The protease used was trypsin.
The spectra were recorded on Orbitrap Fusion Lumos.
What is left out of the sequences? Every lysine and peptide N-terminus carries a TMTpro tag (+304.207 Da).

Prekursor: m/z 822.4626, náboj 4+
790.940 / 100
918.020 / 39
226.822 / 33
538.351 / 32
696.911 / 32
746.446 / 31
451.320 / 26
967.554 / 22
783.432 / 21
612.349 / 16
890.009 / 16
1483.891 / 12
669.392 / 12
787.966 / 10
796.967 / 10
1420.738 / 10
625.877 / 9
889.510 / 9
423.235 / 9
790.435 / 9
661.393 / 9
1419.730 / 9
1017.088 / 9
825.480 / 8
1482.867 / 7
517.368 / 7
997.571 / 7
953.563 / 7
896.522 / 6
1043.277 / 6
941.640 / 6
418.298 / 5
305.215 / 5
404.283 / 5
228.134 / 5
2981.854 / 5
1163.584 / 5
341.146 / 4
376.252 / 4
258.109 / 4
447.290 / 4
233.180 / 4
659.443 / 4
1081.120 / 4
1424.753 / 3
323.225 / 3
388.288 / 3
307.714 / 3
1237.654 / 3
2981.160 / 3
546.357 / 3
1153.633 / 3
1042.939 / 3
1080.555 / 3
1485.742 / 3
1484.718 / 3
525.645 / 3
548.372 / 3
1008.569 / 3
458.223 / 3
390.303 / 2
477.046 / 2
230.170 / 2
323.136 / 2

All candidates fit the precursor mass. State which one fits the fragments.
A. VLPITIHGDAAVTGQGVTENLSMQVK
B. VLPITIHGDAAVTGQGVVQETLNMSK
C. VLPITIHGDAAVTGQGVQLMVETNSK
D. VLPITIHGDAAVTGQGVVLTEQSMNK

B; VLPITIHGDAAVTGQGVVQETLNMSK.

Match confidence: secure
Annotation: y1 at 451.320 | y2 at 538.351 | y3 at 669.392 | y4 at 783.432 | y5 at 896.522 | y6 at 997.571 | b1 at 404.283 | b2 at 517.368 | b6 at 941.640 | b9++ at 625.877 | b10++ at 661.393 | b11++ at 696.911 | b12++ at 746.446 | b13++ at 796.967 | b14++ at 825.480 | b15++ at 889.510 | b16++ at 918.020 | b17++ at 967.554 | b18++ at 1017.088 | b19++ at 1081.120 | b13-H2O++ at 787.966 | b18-NH3++ at 1008.569 | int VQ at 228.134 | int QE at 258.109 | int VQET at 458.223 | tag ion at 305.215 | b15++ 13C at 890.009